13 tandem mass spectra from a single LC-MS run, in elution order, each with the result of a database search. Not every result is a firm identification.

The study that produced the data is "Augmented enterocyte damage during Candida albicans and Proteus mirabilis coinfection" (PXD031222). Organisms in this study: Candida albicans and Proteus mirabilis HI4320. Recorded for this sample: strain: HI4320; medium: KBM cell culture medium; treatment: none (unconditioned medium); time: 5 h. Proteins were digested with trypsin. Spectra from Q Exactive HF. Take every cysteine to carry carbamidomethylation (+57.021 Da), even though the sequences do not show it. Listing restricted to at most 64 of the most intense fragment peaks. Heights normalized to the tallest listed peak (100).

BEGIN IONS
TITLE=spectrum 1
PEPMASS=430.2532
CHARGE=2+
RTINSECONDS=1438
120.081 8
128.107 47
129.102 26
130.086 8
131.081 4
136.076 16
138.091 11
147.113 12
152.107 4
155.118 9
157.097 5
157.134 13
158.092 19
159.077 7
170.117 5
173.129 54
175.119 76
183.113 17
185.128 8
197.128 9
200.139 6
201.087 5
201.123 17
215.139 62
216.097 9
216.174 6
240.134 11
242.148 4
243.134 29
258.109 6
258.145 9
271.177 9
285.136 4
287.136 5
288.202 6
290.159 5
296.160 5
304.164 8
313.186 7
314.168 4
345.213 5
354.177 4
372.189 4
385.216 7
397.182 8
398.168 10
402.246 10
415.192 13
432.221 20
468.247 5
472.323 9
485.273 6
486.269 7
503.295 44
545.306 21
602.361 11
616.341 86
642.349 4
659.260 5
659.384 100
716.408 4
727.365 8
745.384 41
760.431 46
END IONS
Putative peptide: VTGVTNIR, probability 0.99
Formula: C36H66N12O12
Calculated mass: 858.4923 Da
Share of listed intensity explained: 47%
Species: Proteus mirabilis
Observed mass: 858.492 Da
Cleavage: one end was not made by the enzyme
Annotated peaks:
y1+: 175.119
y2+: 288.202
y3+: 402.246
y4+: 503.295
y5+: 602.361
y6+: 659.384
y7+: 760.431
b2+: 201.123
b3+: 258.145
y1-NH3+: 158.092
y2-NH3+: 271.177
y3-NH3+: 385.216
y4-NH3+: 486.269
b2-H2O+: 183.113
b3-H2O+: 240.134
a2+: 173.129
int GV-CO: 129.102
int TG-CO: 131.081
int GV: 157.097
int TG: 159.077
int TN: 216.097
int GVTN: 372.189

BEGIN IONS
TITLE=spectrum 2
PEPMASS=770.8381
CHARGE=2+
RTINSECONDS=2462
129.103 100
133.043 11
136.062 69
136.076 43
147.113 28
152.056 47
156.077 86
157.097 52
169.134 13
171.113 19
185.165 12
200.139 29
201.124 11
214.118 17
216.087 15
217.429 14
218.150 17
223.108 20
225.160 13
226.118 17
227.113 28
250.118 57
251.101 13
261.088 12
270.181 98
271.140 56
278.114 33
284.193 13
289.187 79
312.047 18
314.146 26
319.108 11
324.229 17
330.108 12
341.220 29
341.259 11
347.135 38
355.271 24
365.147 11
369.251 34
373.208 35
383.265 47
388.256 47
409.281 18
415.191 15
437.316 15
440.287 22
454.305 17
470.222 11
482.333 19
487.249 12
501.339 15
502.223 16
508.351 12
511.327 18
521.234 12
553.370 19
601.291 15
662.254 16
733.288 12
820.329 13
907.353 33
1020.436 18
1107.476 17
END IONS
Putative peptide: GVNYSISSACSTSAH, probability 0.99
Formula: C62H97N19O25S
Calculated mass: 1539.6624 Da
Share of listed intensity explained: 35%
Species: Proteus mirabilis
Observed mass: 1539.662 Da
Cleavage: one end was not made by the enzyme
Annotated peaks:
y1+: 156.077
y2+: 227.113
y3+: 314.146
y4+: 415.191
y5+: 502.223
y6+: 662.254
y7+: 733.288
y8+: 820.329
y9+: 907.353
y10+: 1020.436
y11+: 1107.476
b2+: 157.097
b3+: 271.140
b5+: 521.234
a2+: 129.103
int SAC: 319.108
int NYS-H2O: 347.135
int NYS: 365.147
imm(C(cam)): 133.043
imm(Y): 136.076

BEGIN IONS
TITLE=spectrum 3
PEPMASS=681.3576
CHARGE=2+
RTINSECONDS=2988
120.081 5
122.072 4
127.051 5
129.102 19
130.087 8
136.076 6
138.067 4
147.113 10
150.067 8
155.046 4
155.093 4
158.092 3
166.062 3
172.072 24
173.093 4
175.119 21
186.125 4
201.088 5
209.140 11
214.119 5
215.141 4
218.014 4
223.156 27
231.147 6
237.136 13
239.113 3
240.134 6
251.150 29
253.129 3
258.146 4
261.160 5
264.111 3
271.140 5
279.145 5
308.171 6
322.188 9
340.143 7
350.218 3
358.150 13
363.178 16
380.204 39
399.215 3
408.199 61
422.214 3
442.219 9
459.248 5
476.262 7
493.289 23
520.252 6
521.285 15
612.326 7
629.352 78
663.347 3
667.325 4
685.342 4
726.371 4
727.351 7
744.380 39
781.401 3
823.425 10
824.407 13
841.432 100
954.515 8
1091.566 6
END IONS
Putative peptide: GNVHLPN(deam)GIHFR, probability 0.99
Formula: C61H92N20O16
Calculated mass: 1360.7000 Da
Share of listed intensity explained: 76%
Species: Proteus mirabilis
Observed mass: 1360.701 Da
Annotated peaks:
y1+: 175.119
y2+: 322.188
y3+: 459.248
y5+: 629.352
y6+: 744.380
y7+: 841.432
y8+: 954.515
y9+: 1091.566
b2+: 172.072
b3+: 271.140
b4+: 408.199
b5+: 521.285
y1-NH3+: 158.092
y3-NH3+: 442.219
y5-NH3+: 612.326
y6-NH3+: 727.351
y7-NH3+: 824.407
b2-NH3+: 155.046
b3-H2O+: 253.129
a4+: 380.204
a5+: 493.289
int NV-CO: 186.125
int VH-CO: 209.140
int NV: 214.119
int HL-CO: 223.156
int VH: 237.136
int HL: 251.150
int GIH: 308.171
int VHL: 350.218
int PN(deam)GIH: 520.252
int PN(deam)GIHF: 667.325
imm(F): 120.081

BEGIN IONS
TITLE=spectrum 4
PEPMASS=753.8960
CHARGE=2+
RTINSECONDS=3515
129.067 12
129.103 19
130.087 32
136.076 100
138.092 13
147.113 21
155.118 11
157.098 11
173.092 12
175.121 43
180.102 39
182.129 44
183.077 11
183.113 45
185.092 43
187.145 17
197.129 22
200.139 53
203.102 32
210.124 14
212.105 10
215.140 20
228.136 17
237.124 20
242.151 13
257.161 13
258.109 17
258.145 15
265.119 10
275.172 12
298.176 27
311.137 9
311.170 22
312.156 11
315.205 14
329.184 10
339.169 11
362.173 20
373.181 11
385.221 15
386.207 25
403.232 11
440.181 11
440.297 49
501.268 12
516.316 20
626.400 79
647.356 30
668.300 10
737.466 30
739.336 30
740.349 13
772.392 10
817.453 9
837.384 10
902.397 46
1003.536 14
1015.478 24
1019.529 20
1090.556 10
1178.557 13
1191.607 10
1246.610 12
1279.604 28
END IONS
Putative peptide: TTITAN(deam)SAVMLQQK, probability 0.95
Formula: C63H111N17O23S
Calculated mass: 1505.7759 Da
Share of listed intensity explained: 26%
Species: Proteus mirabilis
Observed mass: 1505.777 Da
Annotated peaks:
y1+: 147.113
y2+: 275.172
y3+: 403.232
y4+: 516.316
y5+: 647.356
y7+: 817.453
y9+: 1019.529
y10+: 1090.556
y11+: 1191.607
b2+: 203.102
y1-H2O+: 129.103
y1-NH3+: 130.087
y2-H2O+: 257.161
y2-NH3+: 258.145
y3-H2O+: 385.221
y3-NH3+: 386.207
b2-H2O+: 185.092
b3-H2O+: 298.176

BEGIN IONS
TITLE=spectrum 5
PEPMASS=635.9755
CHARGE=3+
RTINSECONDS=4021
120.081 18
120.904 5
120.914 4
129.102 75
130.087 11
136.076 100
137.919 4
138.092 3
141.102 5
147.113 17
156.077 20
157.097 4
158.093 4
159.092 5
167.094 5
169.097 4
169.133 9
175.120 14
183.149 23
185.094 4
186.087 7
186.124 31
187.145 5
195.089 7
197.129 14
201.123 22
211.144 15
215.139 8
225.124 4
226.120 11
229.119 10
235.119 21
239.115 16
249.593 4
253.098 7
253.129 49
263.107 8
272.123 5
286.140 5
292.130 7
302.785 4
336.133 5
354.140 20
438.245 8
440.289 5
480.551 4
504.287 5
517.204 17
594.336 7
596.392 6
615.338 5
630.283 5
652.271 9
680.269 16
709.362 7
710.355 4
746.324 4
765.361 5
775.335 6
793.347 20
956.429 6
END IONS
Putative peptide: THDYYLYQLDGVGKPH, probability 0.99
Formula: C88H124N22O26
Calculated mass: 1904.9057 Da
Share of listed intensity explained: 45%
Species: Proteus mirabilis
Observed mass: 1904.905 Da
Cleavage: one end was not made by the enzyme
Annotated peaks:
y1+: 156.077
y2+: 253.129
y4+: 438.245
y6+: 594.336
y7+: 709.362
b2+: 239.115
b3+: 354.140
b4+: 517.204
b5+: 680.269
b6+: 793.347
y2-H2O+: 235.119
b3-H2O+: 336.133
b6-H2O+: 775.335
a5+: 652.271
a6+: 765.361
int DGV: 272.123
int LDG: 286.140
imm(Y): 136.076

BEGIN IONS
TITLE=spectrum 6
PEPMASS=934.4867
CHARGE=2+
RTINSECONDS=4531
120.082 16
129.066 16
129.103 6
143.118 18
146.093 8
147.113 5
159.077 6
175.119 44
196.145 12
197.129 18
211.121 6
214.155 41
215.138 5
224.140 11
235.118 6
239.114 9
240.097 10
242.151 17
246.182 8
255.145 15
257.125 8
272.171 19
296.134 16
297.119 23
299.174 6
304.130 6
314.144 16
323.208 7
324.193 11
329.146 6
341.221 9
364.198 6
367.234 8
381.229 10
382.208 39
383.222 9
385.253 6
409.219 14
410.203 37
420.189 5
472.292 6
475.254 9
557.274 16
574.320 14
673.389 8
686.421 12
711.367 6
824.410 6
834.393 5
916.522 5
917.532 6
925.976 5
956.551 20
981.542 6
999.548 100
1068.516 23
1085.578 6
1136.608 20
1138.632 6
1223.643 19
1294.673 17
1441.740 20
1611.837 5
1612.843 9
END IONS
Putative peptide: QQGIFASHPSETLSLPR, probability 0.99
Formula: C82H130N24O26
Calculated mass: 1866.9588 Da
Share of listed intensity explained: 57%
Species: Proteus mirabilis
Observed mass: 1866.959 Da
Annotated peaks:
y1+: 175.119
y2+: 272.171
y3+: 385.253
y4+: 472.292
y6+: 686.421
y9+: 999.548
y10+: 1136.608
y11+: 1223.643
y12+: 1294.673
y13+: 1441.740
y15+: 1611.837
b2+: 257.125
b3+: 314.144
y2-NH3+: 255.145
y9-H2O+: 981.542
b2-H2O+: 239.114
b2-NH3+: 240.097
b3-H2O+: 296.134
b3-NH3+: 297.119
b4-H2O+: 409.219
b4-NH3+: 410.203
b5-NH3+: 557.274
precursor-NH3++: 925.976
int AS: 159.077
int TL-H2O: 197.129
int TL: 215.138
int HP: 235.118
imm(F): 120.082
y15+ isotope: 1612.843

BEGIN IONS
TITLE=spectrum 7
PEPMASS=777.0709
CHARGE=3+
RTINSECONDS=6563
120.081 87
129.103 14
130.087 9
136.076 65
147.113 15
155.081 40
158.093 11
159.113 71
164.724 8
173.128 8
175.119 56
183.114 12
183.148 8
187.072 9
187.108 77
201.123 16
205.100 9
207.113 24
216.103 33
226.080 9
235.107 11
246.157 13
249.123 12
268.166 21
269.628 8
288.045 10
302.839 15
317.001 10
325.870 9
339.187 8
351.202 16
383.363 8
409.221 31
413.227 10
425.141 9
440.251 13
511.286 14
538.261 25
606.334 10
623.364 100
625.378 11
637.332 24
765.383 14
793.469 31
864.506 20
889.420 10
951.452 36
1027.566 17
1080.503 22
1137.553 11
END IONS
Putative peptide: SVVPGITAASGCTTYAGIPLTHR, probability 0.90
Formula: C101H165N29O32S
Calculated mass: 2328.1896 Da
Share of listed intensity explained: 52%
Observed mass: 2328.191 Da
Cleavage: one end was not made by the enzyme
Annotated peaks:
y1+: 175.119
y3+: 413.227
y5+: 623.364
y7+: 793.469
y8+: 864.506
y9+: 1027.566
b2+: 187.108
b5+: 440.251
y1-NH3+: 158.093
y5-NH3+: 606.334
b3-H2O+: 268.166
a2+: 159.113
int PG: 155.081
int YA-CO: 207.113
int YA: 235.107
int PGITAA: 511.286
imm(Y): 136.076

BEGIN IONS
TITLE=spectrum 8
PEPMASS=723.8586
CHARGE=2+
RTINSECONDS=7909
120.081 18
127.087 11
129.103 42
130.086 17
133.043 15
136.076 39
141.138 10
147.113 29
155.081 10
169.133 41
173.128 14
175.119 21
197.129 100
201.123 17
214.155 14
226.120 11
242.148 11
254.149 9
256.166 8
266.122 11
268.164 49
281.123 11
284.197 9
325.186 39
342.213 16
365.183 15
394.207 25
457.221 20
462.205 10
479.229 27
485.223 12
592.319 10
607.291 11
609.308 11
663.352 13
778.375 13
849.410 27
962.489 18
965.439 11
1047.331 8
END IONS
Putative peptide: (+26)-LGAGCLADAINSMK, probability 0.90
Calculated mass: 1445.7007 Da
Share of listed intensity explained: 62%
Species: Proteus mirabilis
Observed mass: 1445.703 Da
Annotated peaks:
y1+: 147.113
y3+: 365.183
y4+: 479.229
y5+: 592.319
y6+: 663.352
y7+: 778.375
y8+: 849.410
y9+: 962.489
b2+: 197.129
b3+: 268.164
b4+: 325.186
b5+: 485.223
y1-H2O+: 129.103
y1-NH3+: 130.086
y4-NH3+: 462.205
a2+: 169.133
a5+: 457.221
imm(C(cam)): 133.043

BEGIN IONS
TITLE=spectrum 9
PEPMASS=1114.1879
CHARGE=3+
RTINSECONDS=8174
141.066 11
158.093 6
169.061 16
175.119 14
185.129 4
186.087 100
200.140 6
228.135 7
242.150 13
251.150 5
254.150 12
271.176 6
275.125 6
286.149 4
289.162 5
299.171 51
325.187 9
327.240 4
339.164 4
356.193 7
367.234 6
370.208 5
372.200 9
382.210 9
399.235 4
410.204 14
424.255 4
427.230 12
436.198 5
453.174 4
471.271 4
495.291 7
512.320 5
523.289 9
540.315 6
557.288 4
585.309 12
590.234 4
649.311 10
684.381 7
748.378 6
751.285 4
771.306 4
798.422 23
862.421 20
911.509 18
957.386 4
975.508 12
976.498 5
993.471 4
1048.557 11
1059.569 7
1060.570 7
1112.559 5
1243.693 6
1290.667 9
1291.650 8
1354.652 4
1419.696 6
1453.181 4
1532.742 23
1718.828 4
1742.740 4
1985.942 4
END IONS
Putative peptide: ANLAGLMDGYFHHEADIEGGQHLNVNVM(ox)NR selected as M+2, probability 0.99
Formula: C142H216N44O46S2
Calculated mass: 3337.5357 Da
Share of listed intensity explained: 71%
Species: Proteus mirabilis
Observed mass: 3339.542 Da (M+2 peak)
Annotated peaks:
y1+: 175.119
y2+: 289.162
y3+: 436.198
y5+: 649.311
y6+: 748.378
y7+: 862.421
y8+: 975.508
y9+: 1112.559
y12+: 1354.652
b2+: 186.087
b3+: 299.171
b4+: 370.208
b5+: 427.230
b6+: 540.315
y3-CH4SO+: 372.200
y4-CH4SO+: 471.271
y5-CH4SO+: 585.309
y6-CH4SO+: 684.381
y7-CH4SO+: 798.422
y8-CH4SO+: 911.509
y12-CH4SO+: 1290.667
b2-NH3+: 169.061
b5-NH3+: 410.204
b6-NH3+: 523.289
a2+: 158.093
a3+: 271.176
a5+: 399.235
a6+: 512.320
int LA: 185.129
int NL-CO: 200.140
int NL: 228.135
int LAG: 242.150
int HL: 251.150
int HH: 275.125
int NLAG: 356.193
int HEAD: 453.174

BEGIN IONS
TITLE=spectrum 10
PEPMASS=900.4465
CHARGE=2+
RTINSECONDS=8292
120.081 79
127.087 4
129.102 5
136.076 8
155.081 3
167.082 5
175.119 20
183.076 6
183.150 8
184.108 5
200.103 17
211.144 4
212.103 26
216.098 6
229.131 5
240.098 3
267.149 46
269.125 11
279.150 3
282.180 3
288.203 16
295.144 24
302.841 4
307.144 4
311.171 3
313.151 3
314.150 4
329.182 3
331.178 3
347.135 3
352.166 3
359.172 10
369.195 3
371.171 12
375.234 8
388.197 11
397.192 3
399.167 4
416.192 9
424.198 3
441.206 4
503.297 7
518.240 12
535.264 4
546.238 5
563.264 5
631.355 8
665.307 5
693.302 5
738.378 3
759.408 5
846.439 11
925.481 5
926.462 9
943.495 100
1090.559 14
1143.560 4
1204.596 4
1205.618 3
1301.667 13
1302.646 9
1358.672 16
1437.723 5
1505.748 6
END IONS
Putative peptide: FFFGPNFPSQQQSIR, probability 0.99
Formula: C85H118N22O22
Calculated mass: 1798.8791 Da
Share of listed intensity explained: 74%
Species: Proteus mirabilis
Observed mass: 1798.878 Da
Annotated peaks:
y1+: 175.119
y2+: 288.203
y3+: 375.234
y4+: 503.297
y5+: 631.355
y6+: 759.408
y7+: 846.439
y8+: 943.495
y9+: 1090.559
y10+: 1204.596
y11+: 1301.667
y12+: 1358.672
y13+: 1505.748
b2+: 295.144
y8-H2O+: 925.481
y8-NH3+: 926.462
b3-H2O+: 424.198
b6-NH3+: 693.302
a2+: 267.149
int GP-CO: 127.087
int GP: 155.081
int PN-CO: 184.108
int PN: 212.103
int SQ: 216.098
int GPN: 269.125
int QSI-H2O: 311.171
int PSQ: 313.151
int QSI: 329.182
int FFG: 352.166
int PNF: 359.172
int FGPN: 416.192
int PSQQ: 441.206
imm(F): 120.081

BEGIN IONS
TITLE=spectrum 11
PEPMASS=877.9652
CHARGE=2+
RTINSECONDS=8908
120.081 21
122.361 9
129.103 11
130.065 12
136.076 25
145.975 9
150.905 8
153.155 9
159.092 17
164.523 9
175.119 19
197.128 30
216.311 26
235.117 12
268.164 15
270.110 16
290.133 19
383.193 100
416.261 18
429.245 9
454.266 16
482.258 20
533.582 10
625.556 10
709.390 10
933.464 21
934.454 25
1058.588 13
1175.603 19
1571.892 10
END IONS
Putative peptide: (+26)-LGADVVGAIPHFEFTR, probability 0.40
Observed mass: 1753.916 Da
Annotated peaks:
y1+: 175.119
y7+: 933.464
b2+: 197.128
b3+: 268.164
b4+: 383.193
b5+: 482.258
b8+: 709.390
a5+: 454.266
int PH: 235.117
imm(F): 120.081

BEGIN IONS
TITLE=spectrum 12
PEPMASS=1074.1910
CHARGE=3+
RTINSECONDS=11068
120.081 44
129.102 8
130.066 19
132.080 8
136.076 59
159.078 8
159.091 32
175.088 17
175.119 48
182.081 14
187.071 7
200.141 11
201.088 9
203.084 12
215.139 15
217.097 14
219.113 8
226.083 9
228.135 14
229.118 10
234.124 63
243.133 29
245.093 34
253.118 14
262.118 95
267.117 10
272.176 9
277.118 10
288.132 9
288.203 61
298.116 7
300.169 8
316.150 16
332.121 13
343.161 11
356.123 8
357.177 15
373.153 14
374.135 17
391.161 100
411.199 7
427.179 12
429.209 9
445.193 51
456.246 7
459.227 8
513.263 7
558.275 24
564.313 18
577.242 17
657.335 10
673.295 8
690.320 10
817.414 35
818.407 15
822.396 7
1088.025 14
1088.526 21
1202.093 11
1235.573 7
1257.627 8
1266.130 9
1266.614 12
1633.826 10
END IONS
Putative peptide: NFEWLENLANQLN(deam)GIVEEQREEFELR, probability 0.80; NFEWLENLAN(deam)QLNGIVEEQREEFELR, probability 0.05
Same sequence; the site is what is uncertain.
Species: Proteus mirabilis
Observed mass: 3219.551 Da
Annotated peaks, taking the likeliest candidate:
y1+: 175.119
y2+: 288.203
y4+: 564.313
y6+: 822.396
y13+: 1633.826
y13++: 817.414
y18++: 1088.025
y21++: 1266.130
b2+: 262.118
b3+: 391.161
b4+: 577.242
b5+: 690.320
y21-NH3++: 1257.627
b2-NH3+: 245.093
b3-H2O+: 373.153
b3-NH3+: 374.135
b5-NH3+: 673.295
a2+: 234.124
int NL-CO: 200.141
int LE-CO: 215.139
int NL: 228.135
int LN(deam): 229.118
int LE: 243.133
int WL-CO: 272.176
int FE: 277.118
int WL: 300.169
int LEN: 357.177
imm(F): 120.081
imm(W): 159.091
y18++ isotope: 1088.526

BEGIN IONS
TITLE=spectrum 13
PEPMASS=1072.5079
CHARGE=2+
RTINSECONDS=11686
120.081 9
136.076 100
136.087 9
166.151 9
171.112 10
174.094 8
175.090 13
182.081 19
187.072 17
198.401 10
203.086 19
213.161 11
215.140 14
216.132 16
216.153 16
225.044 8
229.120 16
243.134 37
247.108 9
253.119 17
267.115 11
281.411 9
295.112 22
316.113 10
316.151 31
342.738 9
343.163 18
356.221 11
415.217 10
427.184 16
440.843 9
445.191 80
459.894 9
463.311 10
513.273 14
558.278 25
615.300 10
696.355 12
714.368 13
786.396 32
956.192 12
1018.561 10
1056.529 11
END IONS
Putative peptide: SDIEIVGINDLLDAEYMAY, probability 0.90
Formula: C95H146N20O34S
Calculated mass: 2143.0031 Da
Share of listed intensity explained: 70%
Species: Proteus mirabilis
Observed mass: 2143.001 Da
Cleavage: one end was not made by the enzyme
Annotated peaks:
y1+: 182.081
y2+: 253.119
b3+: 316.151
b4+: 445.191
b5+: 558.278
b7+: 714.368
b10+: 1056.529
b4-H2O+: 427.184
b7-H2O+: 696.355
int GI: 171.112
int MA-CO: 175.090
int DA: 187.072
int MA: 203.086
int IV: 213.161
int IE-CO: 215.140
int DI: 229.120
int IE: 243.134
int YM-CO: 267.115
int YM: 295.112
int DAE: 316.113
int IND: 343.163
int IEI: 356.221
imm(Y): 136.076